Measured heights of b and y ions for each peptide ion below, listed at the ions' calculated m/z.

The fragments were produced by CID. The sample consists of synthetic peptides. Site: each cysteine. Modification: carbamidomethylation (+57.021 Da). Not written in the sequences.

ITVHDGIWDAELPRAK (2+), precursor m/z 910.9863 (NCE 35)
314.207 / 1 b3
374.251 / 3 y3
450.251 / 1 y8(2+)
451.266 / 8 b4
471.304 / 41 y4
519.256 / 2 b9(2+)
543.291 / 1 y9(2+)
566.293 / 35 b5
584.388 / 37 y5
599.833 / 3 y10(2+)
619.296 / 2 b11(2+)
623.315 / 12 b6
628.343 / 7 y11(2+)
685.857 / 4 y12(2+)
713.430 / 16 y6
724.364 / 9 b13(2+)
736.399 / 38 b7
754.386 / 61 y13(2+)
784.468 / 81 y7
802.415 / 11 b14(2+)
803.920 / 46 y14(2+)
837.934 / 26 b15(2+)
854.444 / 16 y15(2+)
899.495 / 32 y8
922.478 / 11 b8
1037.505 / 64 b9
1085.574 / 67 y9
1108.542 / 13 b10
1198.658 / 9 y10
1237.585 / 50 b11
1255.679 / 100 y11
1350.669 / 53 b12
1370.706 / 41 y12
1447.722 / 2 b13
1507.765 / 10 y13
1603.823 / 1 b14
1606.834 / 1 y14
1674.860 / 2 b15

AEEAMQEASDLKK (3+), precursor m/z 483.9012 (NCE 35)
138.108 / 1 y2(2+)
147.113 / 1 y1
194.650 / 1 y3(2+)
201.087 / 18 b2
252.163 / 1 y4(2+)
275.208 / 1 y2
330.130 / 5 b3
331.198 / 2 y6(2+)
388.292 / 2 y3
401.167 / 2 b4
459.748 / 8 y8(2+)
503.319 / 2 y4
525.268 / 8 y9(2+)
532.207 / 1 b5
560.787 / 30 y10(2+)
590.351 / 3 y5
625.308 / 100 y11(2+)
652.295 / 2 b12(2+)
660.266 / 6 b6
661.388 / 4 y6
689.830 / 14 y12(2+)
789.308 / 1 b7
790.430 / 1 y7
918.489 / 1 y8
947.378 / 1 b9
1049.530 / 1 y9
1062.404 / 1 b10
1175.489 / 1 b11

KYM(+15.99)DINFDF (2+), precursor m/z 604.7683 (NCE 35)
166.086 / 1 y1
281.113 / 52 y2
292.166 / 2 b2
334.160 / 1 b5(2+)
391.181 / 2 b6(2+)
428.182 / 21 y3
439.201 / 30 b3
464.715 / 11 b7(2+)
522.229 / 63 b8(2+)
542.225 / 55 y4
554.228 / 7 b4
655.309 / 2 y5
667.312 / 100 b5
770.336 / 11 y6
781.355 / 54 b6
917.371 / 3 y7
928.423 / 85 b7
1043.450 / 89 b8
1080.434 / 1 y8

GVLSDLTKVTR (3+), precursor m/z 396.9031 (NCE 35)
157.097 / 7 b2
175.119 / 1 y1
188.121 / 1 y3(2+)
252.169 / 1 y4(2+)
270.181 / 1 b3
276.167 / 1 y2
302.692 / 1 y5(2+)
357.213 / 1 b4
359.235 / 1 y6(2+)
375.235 / 1 y3
416.748 / 1 y7(2+)
457.271 / 1 b9(2+)
460.264 / 11 y8(2+)
472.240 / 1 b5
503.330 / 1 y4
507.795 / 2 b10(2+)
516.806 / 100 y9(2+)
585.324 / 1 b6
604.378 / 1 y5
686.372 / 1 b7
717.462 / 1 y6
814.467 / 1 b8

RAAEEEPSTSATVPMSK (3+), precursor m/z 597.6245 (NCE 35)
183.096 / 1 y3(2+)
228.146 / 4 b2
231.623 / 1 y4(2+)
234.145 / 2 y2
279.138 / 2 b5(2+)
281.157 / 1 y5(2+)
299.183 / 2 b3
343.659 / 3 b6(2+)
365.185 / 2 y3
367.199 / 2 y7(2+)
392.185 / 9 b7(2+)
410.715 / 8 y8(2+)
428.225 / 5 b4
435.701 / 9 b8(2+)
461.239 / 8 y9(2+)
462.238 / 100 y4
486.225 / 11 b9(2+)
529.741 / 12 b10(2+)
553.282 / 44 y11(2+)
557.268 / 22 b5
561.307 / 29 y5
565.260 / 64 b11(2+)
615.784 / 29 b12(2+)
617.803 / 3 y12(2+)
662.354 / 65 y6
665.318 / 53 b13(2+)
682.324 / 2 y13(2+)
686.310 / 39 b6
713.844 / 1 b14(2+)
733.391 / 23 y7
779.364 / 3 b15(2+)
782.364 / 6 y15(2+)
783.363 / 5 b7
820.423 / 11 y8
822.880 / 10 b16(2+)
870.395 / 9 b8
921.471 / 3 y9
971.443 / 3 b9
1008.503 / 2 y10
1058.475 / 1 b10
1105.556 / 1 y11
1129.512 / 1 b11
1329.628 / 1 b13

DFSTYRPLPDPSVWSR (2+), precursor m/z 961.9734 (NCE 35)
448.230 / 1 y3
451.182 / 1 b4
472.235 / 1 y8(2+)
539.272 / 1 b9(2+)
547.299 / 1 y4
577.304 / 1 y10(2+)
614.246 / 1 b5
634.331 / 1 y5
645.312 / 1 b11(2+)
655.354 / 1 y11(2+)
731.383 / 100 y6
736.886 / 1 y12(2+)
738.362 / 1 b13(2+)
770.347 / 3 b6
787.410 / 1 y13(2+)
830.926 / 1 y14(2+)
831.402 / 2 b14(2+)
846.410 / 1 y7
867.400 / 1 b7
874.918 / 1 b15(2+)
904.460 / 21 y15(2+)
943.463 / 2 y8
980.484 / 1 b8
1056.547 / 1 y9
1077.536 / 8 b9
1153.600 / 3 y10
1192.563 / 79 b10
1289.616 / 1 b11
1376.648 / 1 b12
1475.717 / 1 b13
1573.812 / 1 y13
1661.796 / 1 b14
1748.828 / 1 b15

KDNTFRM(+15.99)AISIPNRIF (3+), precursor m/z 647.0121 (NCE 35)
230.114 / 1 b4(2+)
244.129 / 2 b2
279.170 / 1 y2
323.687 / 13 y5(2+)
358.172 / 1 b3
380.229 / 2 y6(2+)
381.698 / 1 b6(2+)
435.271 / 4 y3
455.216 / 2 b7(2+)
459.220 / 4 b4
480.287 / 1 y8(2+)
490.735 / 5 b8(2+)
515.806 / 18 y9(2+)
547.277 / 43 b9(2+)
549.314 / 8 y4
589.324 / 2 y10(2+)
590.793 / 28 b10(2+)
606.288 / 13 b5
646.367 / 1 y5
647.335 / 1 b11(2+)
667.374 / 2 y11(2+)
695.861 / 3 b12(2+)
740.908 / 3 y12(2+)
752.882 / 2 b13(2+)
759.451 / 15 y6
762.389 / 2 b6
791.432 / 7 y13(2+)
830.933 / 4 b14(2+)
846.483 / 47 y7
848.454 / 36 y14(2+)
887.475 / 10 b15(2+)
905.967 / 100 y15(2+)
909.425 / 3 b7
959.567 / 6 y8
980.462 / 2 b8
1030.604 / 3 y9
1093.546 / 2 b9
1177.640 / 1 y10
1180.578 / 1 b10
1293.662 / 2 b11

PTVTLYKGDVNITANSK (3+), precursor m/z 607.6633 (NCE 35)
199.108 / 7 b2
210.116 / 1 y4(2+)
234.145 / 2 y2
260.640 / 1 y5(2+)
298.176 / 4 b3
317.182 / 2 y6(2+)
348.188 / 3 y3
374.203 / 3 y7(2+)
399.224 / 4 b4
402.237 / 2 b7(2+)
419.225 / 7 y4
423.738 / 4 y8(2+)
430.747 / 3 b8(2+)
481.251 / 3 y9(2+)
488.261 / 7 b9(2+)
509.762 / 7 y10(2+)
512.308 / 11 b5
520.273 / 28 y5
537.795 / 7 b10(2+)
573.809 / 13 y11(2+)
594.817 / 23 b11(2+)
633.357 / 10 y6
651.359 / 14 b12(2+)
655.341 / 32 y12(2+)
675.371 / 14 b6
711.883 / 71 y13(2+)
737.401 / 8 b14(2+)
747.400 / 60 y7
762.407 / 76 y14(2+)
794.422 / 4 b15(2+)
803.466 / 12 b7
811.941 / 100 y15(2+)
837.938 / 5 b16(2+)
846.468 / 18 y8
860.488 / 3 b8
862.465 / 44 y16(2+)
961.495 / 1 y9
975.515 / 2 b9
1018.516 / 8 y10
1074.583 / 3 b10
1146.611 / 1 y11
1188.626 / 2 b11
1301.710 / 1 b12
1309.675 / 1 y12
1402.758 / 1 b13

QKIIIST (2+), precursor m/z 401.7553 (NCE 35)
120.066 / 24 y1
207.098 / 100 y2
242.168 / 2 b4(2+)
257.161 / 15 b2
298.710 / 1 b5(2+)
320.182 / 40 y3
337.726 / 9 y6(2+)
342.226 / 44 b6(2+)
370.245 / 32 b3
433.266 / 18 y4
483.329 / 28 b4
546.350 / 34 y5
596.413 / 99 b5
674.445 / 9 y6
683.445 / 53 b6

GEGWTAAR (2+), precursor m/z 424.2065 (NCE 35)
175.119 / 4 y1
187.071 / 41 b2
244.093 / 18 b3
246.156 / 7 y2
302.664 / 1 y5(2+)
317.193 / 20 y3
331.174 / 4 y6(2+)
395.696 / 9 y7(2+)
418.241 / 83 y4
430.172 / 6 b4
531.220 / 10 b5
602.257 / 4 b6
604.320 / 13 y5
661.342 / 100 y6
673.294 / 3 b7
790.384 / 1 y7

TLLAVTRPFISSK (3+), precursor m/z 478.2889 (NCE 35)
147.113 / 1 y1
215.139 / 10 b2
234.145 / 1 y2
328.223 / 3 b3
339.695 / 1 y6(2+)
378.242 / 2 b7(2+)
399.260 / 1 b4
417.745 / 1 y7(2+)
434.261 / 1 y4
468.269 / 4 y8(2+)
498.329 / 1 b5
500.303 / 1 b9(2+)
517.803 / 8 y9(2+)
553.322 / 12 y10(2+)
581.329 / 1 y5
599.376 / 1 b6
600.361 / 1 b11(2+)
609.864 / 100 y11(2+)
643.877 / 1 b12(2+)
666.406 / 1 y12(2+)
678.382 / 3 y6
755.477 / 1 b7
834.483 / 1 y7
852.530 / 1 b8
935.531 / 1 y8
999.599 / 1 b9
1034.599 / 1 y9
1112.683 / 1 b10

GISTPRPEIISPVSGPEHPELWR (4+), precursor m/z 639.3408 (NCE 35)
258.145 / 1 b3
279.817 / 1 y6(3+)
302.166 / 1 y4(2+)
350.692 / 1 y5(2+)
355.182 / 1 y8(3+)
355.203 / 1 b7(2+)
359.193 / 1 b4
361.198 / 1 y2
403.200 / 1 y10(3+)
419.222 / 1 y6(2+)
436.223 / 1 y11(3+)
456.245 / 1 b5
468.574 / 71 y12(3+)
474.282 / 1 y3
476.267 / 2 b9(2+)
497.584 / 63 y13(3+)
532.809 / 15 b10(2+)
560.780 / 22 y9(2+)
572.974 / 1 y15(3+)
576.325 / 38 b11(2+)
603.325 / 1 y4
604.296 / 12 y10(2+)
612.346 / 1 b6
615.988 / 2 y16(3+)
618.995 / 1 b18(3+)
624.851 / 2 b12(2+)
648.339 / 1 y17(3+)
651.346 / 1 b19(3+)
653.831 / 6 y11(2+)
674.385 / 6 b13(2+)
694.360 / 1 b20(3+)
700.373 / 4 y18(3+)
700.378 / 4 y5
702.357 / 100 y12(2+)
709.399 / 2 b7
717.901 / 10 b14(2+)
745.873 / 51 y13(2+)
746.412 / 51 b15(2+)
802.415 / 5 y14(2+)
837.437 / 1 y6
838.442 / 1 b8
858.957 / 1 y15(2+)
859.460 / 1 b17(2+)
951.526 / 7 b9
1041.037 / 1 b20(2+)
1063.532 / 1 y8
1064.610 / 10 b10
1097.579 / 1 b21(2+)
1151.642 / 9 b11
1190.618 / 1 b22(2+)
1207.585 / 1 y10

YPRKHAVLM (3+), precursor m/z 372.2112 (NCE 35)
150.058 / 100 y1
209.116 / 1 b3(2+)
261.123 / 2 b2
263.142 / 28 y2
273.163 / 2 b4(2+)
362.211 / 1 y3
377.211 / 7 b6(2+)
417.224 / 4 b3
545.319 / 3 b4
570.307 / 1 y5
682.378 / 1 b5
698.402 / 1 y6
753.415 / 1 b6
852.484 / 1 b7